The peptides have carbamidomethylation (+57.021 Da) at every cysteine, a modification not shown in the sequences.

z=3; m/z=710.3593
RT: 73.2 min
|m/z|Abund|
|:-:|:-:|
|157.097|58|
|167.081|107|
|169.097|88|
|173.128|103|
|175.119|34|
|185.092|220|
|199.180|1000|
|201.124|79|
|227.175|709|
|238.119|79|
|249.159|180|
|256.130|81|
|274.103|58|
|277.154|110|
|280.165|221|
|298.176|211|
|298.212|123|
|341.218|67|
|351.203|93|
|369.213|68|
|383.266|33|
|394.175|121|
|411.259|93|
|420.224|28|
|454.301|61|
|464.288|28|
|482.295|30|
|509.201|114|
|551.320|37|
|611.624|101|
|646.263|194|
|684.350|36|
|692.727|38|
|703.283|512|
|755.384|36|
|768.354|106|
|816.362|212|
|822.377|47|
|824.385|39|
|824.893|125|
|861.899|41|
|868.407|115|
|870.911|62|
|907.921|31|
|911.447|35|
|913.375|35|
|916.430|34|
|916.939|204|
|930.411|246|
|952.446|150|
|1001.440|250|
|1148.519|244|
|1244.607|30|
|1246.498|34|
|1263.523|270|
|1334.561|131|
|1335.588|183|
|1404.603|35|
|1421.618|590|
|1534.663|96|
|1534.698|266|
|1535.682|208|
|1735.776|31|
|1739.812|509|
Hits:
1) IIAPSILSADFANLGHDCSK (0.99)
Calculated monoisotopic mass: 2128.0623 Da; Mass error: -2.9 ppm; Share of listed intensity explained: 71%; Bonds covered: 15 of 19; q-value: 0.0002; Species: Sordaria macrospora; Peptide ends: one end was not made by the enzyme
Ions assigned: internal PS-CO (157.097) | internal PS-H2O (167.081) | internal AP (169.097) | internal SI-CO (173.128) | internal PS (185.092) | a2 (199.180) | internal SI (201.124) | b2 (227.175) | internal APS-H2O (238.119) | internal APS (256.130) | internal SAD (274.103) | internal PSI-H2O (280.165) | internal PSI (298.176) | b3 (298.212) | internal IAPS (369.213) | y3 (394.175) | internal PSIL (411.259) | a5 (454.301) | b5-H2O (464.288) | b5 (482.295) | y4 (509.201) | y5 (646.263) | y6 (703.283) | y7 (816.362) | y15++ (824.385) | y17-NH3++ (907.921) | y8-NH3 (913.375) | y17++ (916.430) | y8 (930.411) | y9 (1001.440) | y10 (1148.519) | y11-NH3 (1246.498) | y11 (1263.523) | y12 (1334.561) | y13-NH3 (1404.603) | y13 (1421.618) | y14 (1534.698)

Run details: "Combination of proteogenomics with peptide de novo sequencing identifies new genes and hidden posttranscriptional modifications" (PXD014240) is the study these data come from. The biological source of the sample is Sordaria macrospora. Recorded for this sample: strain: R19027 (wild type); genotype: wild type; genome: PRJNA391581; material: mycelium; time: 7 days; medium: BMM liquid medium; method: trypsin digestion, pH 8. Protein cleavage by trypsin.